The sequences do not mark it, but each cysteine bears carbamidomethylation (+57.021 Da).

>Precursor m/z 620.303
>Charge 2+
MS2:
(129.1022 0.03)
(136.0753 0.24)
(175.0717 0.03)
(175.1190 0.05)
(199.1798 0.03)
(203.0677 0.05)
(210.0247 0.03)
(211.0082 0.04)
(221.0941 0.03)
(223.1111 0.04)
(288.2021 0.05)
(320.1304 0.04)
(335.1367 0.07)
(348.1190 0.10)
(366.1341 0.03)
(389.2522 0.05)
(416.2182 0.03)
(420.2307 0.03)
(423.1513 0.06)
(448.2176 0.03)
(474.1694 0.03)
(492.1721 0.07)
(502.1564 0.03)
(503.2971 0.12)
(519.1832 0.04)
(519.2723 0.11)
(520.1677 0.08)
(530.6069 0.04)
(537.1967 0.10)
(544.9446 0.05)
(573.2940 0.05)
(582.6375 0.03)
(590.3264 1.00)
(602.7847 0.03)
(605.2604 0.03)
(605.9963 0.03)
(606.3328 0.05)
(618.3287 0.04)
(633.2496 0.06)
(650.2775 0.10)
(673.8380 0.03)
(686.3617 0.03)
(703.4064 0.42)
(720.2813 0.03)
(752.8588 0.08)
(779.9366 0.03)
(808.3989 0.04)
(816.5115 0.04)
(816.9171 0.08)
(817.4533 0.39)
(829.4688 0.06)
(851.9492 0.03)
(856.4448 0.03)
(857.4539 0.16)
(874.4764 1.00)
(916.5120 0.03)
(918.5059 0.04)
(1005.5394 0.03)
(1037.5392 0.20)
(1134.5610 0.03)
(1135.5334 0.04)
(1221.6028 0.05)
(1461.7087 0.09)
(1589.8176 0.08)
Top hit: DSYGNISNTLR 99%
Modified residues: none
Formula: C51H82N16O20
Monoisotopic mass: 1238.5891 Da
Cleavages seen: 9 of 10
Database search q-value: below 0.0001
Precursor neutral mass: 1238.591 Da
Order not fixed by the main ion series: D1-S2
Interpreted peaks: 136.0753: Y immonium, 175.0717: a2, 175.1190: y1, 203.0677: b2, 221.0941: internal YG, 288.2021: y2, 335.1367: internal YGN, 348.1190: b3-H2O, 366.1341: b3, 389.2522: y3, 423.1513: b4, 448.2176: internal YGNI, 503.2971: y4, 519.1832: b5-H2O, 519.2723: y9 2+, 520.1677: b5-NH3, 537.1967: b5, 573.2940: y5-NH3, 590.3264: y5, 633.2496: b6-NH3, 650.2775: b6, 703.4064: y6, 720.2813: b7-NH3, 817.4533: y7, 857.4539: y8-NH3, 874.4764: y8, 1037.5392: y9

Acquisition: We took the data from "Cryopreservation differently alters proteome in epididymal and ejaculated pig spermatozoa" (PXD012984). Species sampled: Sus scrofa domesticus. Recorded for this sample: material: spermatozoa. Digestion was done with trypsin. Measured on TripleTOF 5600.